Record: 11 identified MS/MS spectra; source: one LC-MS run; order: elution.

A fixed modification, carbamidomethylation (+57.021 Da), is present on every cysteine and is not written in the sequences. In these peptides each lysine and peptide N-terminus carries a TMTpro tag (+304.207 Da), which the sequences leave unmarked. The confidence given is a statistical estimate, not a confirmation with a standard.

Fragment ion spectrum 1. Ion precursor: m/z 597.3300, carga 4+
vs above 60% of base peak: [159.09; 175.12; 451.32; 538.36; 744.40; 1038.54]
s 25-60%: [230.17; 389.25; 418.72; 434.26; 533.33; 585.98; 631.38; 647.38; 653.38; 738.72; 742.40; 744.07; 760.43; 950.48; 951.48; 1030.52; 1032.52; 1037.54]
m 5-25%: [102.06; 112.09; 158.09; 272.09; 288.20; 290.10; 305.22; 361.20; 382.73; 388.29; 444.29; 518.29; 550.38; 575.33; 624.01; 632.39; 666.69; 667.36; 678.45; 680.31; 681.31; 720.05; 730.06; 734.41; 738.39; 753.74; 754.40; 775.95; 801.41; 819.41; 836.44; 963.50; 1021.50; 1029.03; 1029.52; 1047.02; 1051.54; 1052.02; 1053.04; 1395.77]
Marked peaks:
y1 +R: 175.12
y2 +L: 288.20
y3 +T: 389.25
y4 +E: 518.29
y5 +L: 631.38
y6 +E: 760.43
y10^2: 775.95
y13^2 +MED: 963.50
b3^2 +RME: 361.20
b4 +D: 836.44
b4^2: 418.72
b9^3: 585.98
b11^3 +LE: 666.69
y1-17: 158.09
b2-17: 575.33
b4-17: 819.41
immonium E: 102.06
immonium R-17: 112.09
cleaved tag: 305.22
Match: RMEDETQKELETLR, high, 99%
Explained intensity: 28%
Backbone bonds with an ion: 9 of 13
Stretches of unproven order: M2-E3, E5-K8

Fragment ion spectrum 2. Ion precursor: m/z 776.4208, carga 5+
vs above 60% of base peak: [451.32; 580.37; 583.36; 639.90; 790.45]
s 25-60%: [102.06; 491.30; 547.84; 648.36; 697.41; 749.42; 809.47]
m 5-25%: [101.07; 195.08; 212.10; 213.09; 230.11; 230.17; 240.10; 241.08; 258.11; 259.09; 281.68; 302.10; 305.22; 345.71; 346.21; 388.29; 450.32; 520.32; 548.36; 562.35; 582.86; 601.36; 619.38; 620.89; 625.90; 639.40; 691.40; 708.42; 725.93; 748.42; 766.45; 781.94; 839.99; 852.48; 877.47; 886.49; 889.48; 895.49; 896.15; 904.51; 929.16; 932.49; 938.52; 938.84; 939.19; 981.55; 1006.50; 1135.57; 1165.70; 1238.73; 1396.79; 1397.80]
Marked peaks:
y1 +K: 451.32
y2 +E: 580.37
y3 +Q: 708.42
y4 +T: 809.47
y5 +E: 938.52
b3^2 +KED: 491.30
b4^2 +I: 547.84
b5 +A: 1165.70
b5^2: 583.36
b6^2 +I: 639.90
y2-18: 562.35
y2-18^2: 281.68
y3-17: 691.40
y3-18^2: 345.71
b11-17^2: 895.49
int. TQ-18: 212.10
int. TQ: 230.11
int. EQ-18: 240.10
int. EE-18: 241.08
int. EQ: 258.11
int. EE: 259.09
int. EGK-18: 601.36
int. EGK: 619.38
int. EGKE: 748.42
immonium Q: 101.07
immonium E: 102.06
cleaved tag: 305.22
Match: KEDIAINGEVEGKEEEEQETQEK, fairly high, 90%
Explained intensity: 58%
Backbone bonds with an ion: 9 of 22
Stretches of unproven order: K1-D3, N7-Q18

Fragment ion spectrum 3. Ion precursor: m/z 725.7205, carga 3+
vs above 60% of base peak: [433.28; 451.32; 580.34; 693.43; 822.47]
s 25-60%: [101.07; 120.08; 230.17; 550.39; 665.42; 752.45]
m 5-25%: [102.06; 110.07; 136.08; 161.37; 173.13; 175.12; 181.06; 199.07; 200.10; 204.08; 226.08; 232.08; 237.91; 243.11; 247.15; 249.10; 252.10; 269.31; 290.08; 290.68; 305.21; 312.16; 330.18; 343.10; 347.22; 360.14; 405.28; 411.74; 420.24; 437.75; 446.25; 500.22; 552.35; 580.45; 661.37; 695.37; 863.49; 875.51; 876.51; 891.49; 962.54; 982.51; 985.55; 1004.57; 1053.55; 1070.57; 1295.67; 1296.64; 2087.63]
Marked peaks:
y1 +K: 451.32
y2 +V: 550.39
y3 +D: 665.42
y4 +S: 752.45
b1 +Q: 433.28
b2 +F: 580.34
b3 +L: 693.43
b4 +E: 822.47
b5 +C: 982.51
b6 +A: 1053.55
y5-17: 863.49
a1: 405.28
a2: 552.35
int. AQ: 200.10
int. CA-28: 204.08
int. CA: 232.08
int. QN: 243.11
int. EC: 290.08
int. CAQ: 360.14
immonium Q: 101.07
immonium E: 102.06
immonium F: 120.08
cleaved tag: 305.21
Match: QFLECAQNQSDVK, high, 99%
Explained intensity: 70%
Backbone bonds with an ion: 10 of 12
Stretches of unproven order: Q7-Q9

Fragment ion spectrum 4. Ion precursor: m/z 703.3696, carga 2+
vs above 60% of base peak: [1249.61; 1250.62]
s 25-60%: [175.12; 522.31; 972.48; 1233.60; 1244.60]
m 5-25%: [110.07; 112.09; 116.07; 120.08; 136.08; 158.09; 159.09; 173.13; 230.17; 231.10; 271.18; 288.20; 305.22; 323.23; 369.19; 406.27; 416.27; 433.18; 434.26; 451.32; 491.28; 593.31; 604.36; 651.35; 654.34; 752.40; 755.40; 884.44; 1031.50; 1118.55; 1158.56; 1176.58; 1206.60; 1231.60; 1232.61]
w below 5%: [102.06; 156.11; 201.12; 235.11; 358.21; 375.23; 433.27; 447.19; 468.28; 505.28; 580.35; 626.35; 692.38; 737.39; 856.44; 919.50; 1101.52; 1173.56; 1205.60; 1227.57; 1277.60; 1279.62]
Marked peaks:
y1 +R: 175.12
y2 +L: 288.20
y3 +S: 375.23
y4 +F: 522.31
y5 +E: 651.35
y6 +T: 752.40
y8 +GY: 972.48
b1 +E: 434.26
b2 +G: 491.28
b3 +Y: 654.34
b4 +T: 755.40
b5 +E: 884.44
b6 +F: 1031.50
b7 +S: 1118.55
y1-17: 158.09
y2-17: 271.18
y3-17: 358.21
y4-17: 505.28
b4-18: 737.39
a1: 406.27
a3: 626.35
a5: 856.44
int. SL-28: 173.13
int. SL: 201.12
int. TE: 231.10
int. FS: 235.11
immonium E: 102.06
immonium R-17: 112.09
immonium F: 120.08
immonium Y: 136.08
cleaved tag: 305.22
Match: EGYTEFSLR, high, 99%
Explained intensity: 45%
Backbone bonds with an ion: 8 of 8
Stretches of unproven order: none

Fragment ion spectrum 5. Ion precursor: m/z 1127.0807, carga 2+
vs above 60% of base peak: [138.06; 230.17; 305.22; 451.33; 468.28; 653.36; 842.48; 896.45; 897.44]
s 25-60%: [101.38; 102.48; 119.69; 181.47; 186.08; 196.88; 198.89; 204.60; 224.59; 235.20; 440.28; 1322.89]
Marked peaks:
y1 +K: 451.33
y4 +NYN: 842.48
b1 +Y: 468.28
b3 +AN: 653.36
b5 +EN: 896.45
cleaved tag: 305.22
Match: YANENPGDFVNYNK, fairly high, 90%
Explained intensity: 38%
Backbone bonds with an ion: 5 of 13
Stretches of unproven order: A2-N3, E4-N5, P6-V10, N11-N13

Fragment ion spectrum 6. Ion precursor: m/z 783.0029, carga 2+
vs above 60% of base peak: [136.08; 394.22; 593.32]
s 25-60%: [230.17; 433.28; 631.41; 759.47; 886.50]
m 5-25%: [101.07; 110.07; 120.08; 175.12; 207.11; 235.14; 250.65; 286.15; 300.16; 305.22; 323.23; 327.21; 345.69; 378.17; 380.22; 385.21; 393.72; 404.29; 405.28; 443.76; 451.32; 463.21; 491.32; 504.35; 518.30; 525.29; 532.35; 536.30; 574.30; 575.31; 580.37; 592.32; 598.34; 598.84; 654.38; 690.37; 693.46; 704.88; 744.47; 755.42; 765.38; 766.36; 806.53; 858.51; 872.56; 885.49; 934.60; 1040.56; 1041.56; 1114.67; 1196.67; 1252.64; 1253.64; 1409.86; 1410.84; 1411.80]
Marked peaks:
y1 +K: 451.32
y2 +E: 580.37
y4 +LI: 806.53
y5 +Q: 934.60
b1 +Q: 433.28
b2 +V: 532.35
b3 +V: 631.41
b4 +Q: 759.47
b5 +L: 872.56
a1: 405.28
a2: 504.35
int. VVQ: 327.21
immonium Q: 101.07
cleaved tag: 305.22
Match: QVVQLIEK, high, 99%
Explained intensity: 24%
Backbone bonds with an ion: 7 of 7
Stretches of unproven order: none

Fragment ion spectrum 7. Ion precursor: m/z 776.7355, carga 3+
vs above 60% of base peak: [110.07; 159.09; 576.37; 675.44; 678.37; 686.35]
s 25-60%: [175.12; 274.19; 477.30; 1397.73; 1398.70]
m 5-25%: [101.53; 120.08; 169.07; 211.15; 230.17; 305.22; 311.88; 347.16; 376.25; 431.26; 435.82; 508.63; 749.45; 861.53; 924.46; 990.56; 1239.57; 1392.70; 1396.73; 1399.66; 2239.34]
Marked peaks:
y1 +R: 175.12
y3 +GD: 347.16
y6 +PLE: 686.35
y8 +TH: 924.46
y11 +ADE: 1239.57
b1 +A: 376.25
b2 +T: 477.30
b3 +V: 576.37
b4 +V: 675.44
b5 +W: 861.53
b6 +E: 990.56
int. PL: 211.15
immonium H: 110.07
immonium W: 159.09
cleaved tag: 305.22
Match: ATVVWEVADETHPLEGDR, high, 99%
Explained intensity: 60%
Backbone bonds with an ion: 11 of 17
Stretches of unproven order: A8-E10, T11-H12, P13-E15, G16-D17

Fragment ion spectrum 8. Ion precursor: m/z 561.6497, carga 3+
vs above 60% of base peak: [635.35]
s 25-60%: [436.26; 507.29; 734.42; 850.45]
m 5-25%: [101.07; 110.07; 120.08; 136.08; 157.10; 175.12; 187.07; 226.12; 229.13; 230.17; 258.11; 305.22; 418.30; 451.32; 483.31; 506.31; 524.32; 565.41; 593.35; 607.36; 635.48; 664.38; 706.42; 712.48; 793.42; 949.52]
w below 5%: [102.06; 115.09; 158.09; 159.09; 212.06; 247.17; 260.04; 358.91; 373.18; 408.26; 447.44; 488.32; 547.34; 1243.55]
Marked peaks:
y1 +R: 175.12
y4 +FIA: 506.31
y5 +S: 593.35
y6 +A: 664.38
y7 +E: 793.42
y8 +G: 850.45
y9 +V: 949.52
b1 +M: 436.26
b2 +A: 507.29
b3 +Q: 635.35
b4 +V: 734.42
y1-17: 158.09
y2-17: 229.13
a1: 408.26
a3: 607.36
a4: 706.42
int. VG: 157.10
int. GE: 187.07
int. GEA: 258.11
immonium Q: 101.07
immonium E: 102.06
immonium F: 120.08
Match: MAQVVGEASFIAR, high, 99%
Explained intensity: 74%
Backbone bonds with an ion: 10 of 12
Stretches of unproven order: F10-A12

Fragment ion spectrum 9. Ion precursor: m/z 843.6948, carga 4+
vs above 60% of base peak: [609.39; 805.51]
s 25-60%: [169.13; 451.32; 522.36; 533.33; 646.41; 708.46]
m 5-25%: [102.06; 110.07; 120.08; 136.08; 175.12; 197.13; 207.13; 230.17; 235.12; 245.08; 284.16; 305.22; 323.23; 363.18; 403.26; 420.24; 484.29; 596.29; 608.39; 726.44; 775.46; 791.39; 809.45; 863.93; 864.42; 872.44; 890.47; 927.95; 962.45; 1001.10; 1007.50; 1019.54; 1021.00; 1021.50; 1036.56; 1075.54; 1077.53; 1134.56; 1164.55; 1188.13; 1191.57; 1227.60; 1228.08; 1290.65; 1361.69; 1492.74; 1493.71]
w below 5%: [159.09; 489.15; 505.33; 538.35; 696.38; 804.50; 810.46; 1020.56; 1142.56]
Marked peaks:
y1 +K: 451.32
y2 +A: 522.36
y3 +S: 609.39
y4 +V: 708.46
y5 +P: 805.51
y5^2: 403.26
b1 +D: 420.24
b2 +I: 533.33
b3 +I: 646.41
b4 +E: 775.46
b5 +D: 890.47
b6 +E: 1019.54
b7 +D: 1134.56
b8 +G: 1191.57
b9 +V: 1290.65
b10 +A: 1361.69
b11 +M: 1492.74
b13^2 +PH: 863.93
b14^2 +Q: 927.95
b15^2 +W: 1021.00
b16^2 +L: 1077.53
b19^2 +EGN: 1227.60
a2: 505.33
int. PV-28: 169.13
int. PV: 197.13
int. PH-28: 207.13
int. PH: 235.12
int. ED: 245.08
int. PVS: 284.16
int. PHQ: 363.18
int. EDED: 489.15
int. PHQWLE: 791.39
immonium E: 102.06
immonium H: 110.07
immonium W: 159.09
cleaved tag: 305.22
b15^2+i: 1021.50
Match: DIIEDEDGVAMPHQWLEGNLPVSAK, high, 99%
Explained intensity: 78%
Backbone bonds with an ion: 21 of 24
Stretches of unproven order: P12-H13, E17-N19

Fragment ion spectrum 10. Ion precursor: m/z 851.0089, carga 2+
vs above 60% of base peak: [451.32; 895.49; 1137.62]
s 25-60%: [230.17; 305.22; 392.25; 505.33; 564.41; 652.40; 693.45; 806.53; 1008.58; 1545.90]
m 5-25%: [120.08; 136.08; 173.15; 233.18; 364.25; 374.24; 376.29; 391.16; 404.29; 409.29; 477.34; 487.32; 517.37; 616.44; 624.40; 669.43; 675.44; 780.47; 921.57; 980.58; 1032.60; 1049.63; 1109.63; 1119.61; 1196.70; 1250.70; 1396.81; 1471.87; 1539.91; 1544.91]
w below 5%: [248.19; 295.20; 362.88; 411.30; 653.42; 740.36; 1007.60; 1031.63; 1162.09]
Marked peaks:
y1 +K: 451.32
y2 +L: 564.41
y3 +E: 693.45
y4 +L: 806.53
y5 +D: 921.57
y6 +Q: 1049.63
y7 +F: 1196.70
b1 +S: 392.25
b2 +L: 505.33
b3 +F: 652.40
b4 +Q: 780.47
b5 +D: 895.49
b6 +L: 1008.58
b7 +E: 1137.62
b8 +L: 1250.70
y3-18: 675.44
y6-17: 1032.60
b2-18: 487.32
b7-18: 1119.61
a1: 364.25
a2: 477.34
a3: 624.40
a6: 980.58
int. FQD: 391.16
immonium F: 120.08
cleaved tag: 305.22
Match: SLFQDLELK, high, 99%
Explained intensity: 72%
Backbone bonds with an ion: 8 of 8
Stretches of unproven order: none

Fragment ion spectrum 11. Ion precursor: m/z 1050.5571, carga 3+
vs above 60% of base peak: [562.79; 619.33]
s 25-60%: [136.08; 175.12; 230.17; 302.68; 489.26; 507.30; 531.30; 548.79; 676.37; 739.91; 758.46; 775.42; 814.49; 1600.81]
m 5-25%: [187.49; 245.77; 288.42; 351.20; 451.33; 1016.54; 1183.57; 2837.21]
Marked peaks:
y1 +R: 175.12
y7: 758.46
y9 +EE: 1016.54
b7^2: 562.79
b8^2 +L: 619.33
b10^2 +LQ: 739.91
b11^2 +A: 775.42
Match: RGDESQFLLQAPGSTELEELTAQVAR, fairly high, 90%
Explained intensity: 40%
Backbone bonds with an ion: 7 of 25
Stretches of unproven order: R1-F7, L9-Q10, P12-L17, L20-A25

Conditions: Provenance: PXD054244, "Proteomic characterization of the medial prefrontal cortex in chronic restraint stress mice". Origin (species): Mus musculus. Sample details: material: medial prefrontal cortex. Proteolysis was carried out with trypsin. Data were collected on Orbitrap Fusion Lumos.